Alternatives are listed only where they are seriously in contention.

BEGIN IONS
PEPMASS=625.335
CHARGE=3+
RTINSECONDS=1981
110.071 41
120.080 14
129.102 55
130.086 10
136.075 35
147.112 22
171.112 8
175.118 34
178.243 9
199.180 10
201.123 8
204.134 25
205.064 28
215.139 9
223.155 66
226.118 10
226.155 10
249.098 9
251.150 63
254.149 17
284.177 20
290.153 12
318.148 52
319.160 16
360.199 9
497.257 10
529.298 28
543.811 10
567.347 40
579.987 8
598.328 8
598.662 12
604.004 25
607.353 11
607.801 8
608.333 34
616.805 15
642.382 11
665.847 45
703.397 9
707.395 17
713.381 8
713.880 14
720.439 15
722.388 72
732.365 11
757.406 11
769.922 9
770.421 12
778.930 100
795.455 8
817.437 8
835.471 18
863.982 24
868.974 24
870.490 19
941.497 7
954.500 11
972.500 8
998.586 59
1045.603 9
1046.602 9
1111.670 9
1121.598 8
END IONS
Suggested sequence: M[Oxidation]GLLIDEKYLDHVRR
Estimated confidence: near certain, 99%
Alternatives: nothing close
Elemental formula: C82H136N24O24S; Monoisotopic mass: 1872.9880 Da; Backbone bonds with an ion: 10 of 14; Protein match: Phosphoribosylformylglycinamidine synthase (purL, A0A2G8IAN7); Position in protein: 504-518; Species: Prevotella intermedia; Order not shown by the fragments: K8-Y9, L10-D11, H12-R14
Fragment assignments:
- 175.118: y1
- 567.347: y4
- 284.177: y4²⁺
- 795.455: y6
- 543.811: y8²⁺
- 608.333: y9²⁺
- 665.847: y10²⁺
- 722.388: y11²⁺
- 778.930: y12²⁺
- 835.471: y13²⁺
- 863.982: y14²⁺
- 205.064: b2
- 318.148: b3
- 941.497: y7-NH3
- 713.381: y11-H2O²⁺
- 713.880: y11-NH3²⁺
- 769.922: y12-H2O²⁺
- 770.421: y12-NH3²⁺
- 254.149: b3-CH4SO
- 290.153: a3
- 604.004: prec-CH4SO³⁺
- 171.112: int GL
- 110.071: immonium H
- 136.075: immonium Y
Likely also present: HIKLDLPLDGK (2+, m/z 624.87): y1 147.112, y2 204.134, b2 251.150, y3 319.160, y5 529.298, b5 607.353, y6 642.382, b6 720.439, y7 757.406, y8 870.490, y9 998.586, b9 1045.603, y10 1111.670

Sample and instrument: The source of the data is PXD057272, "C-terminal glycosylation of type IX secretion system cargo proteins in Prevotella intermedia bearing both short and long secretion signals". Origin (species): Prevotella intermedia ATCC 25611 = DSM 20706. Experimental condition: strain: ATCC 25611; medium: brain-heart infusion and tryptic soy broth with hemin, vitamin K and cysteine; time: 24 h growth. Digested with trypsin. Spectra from Orbitrap Fusion Lumos.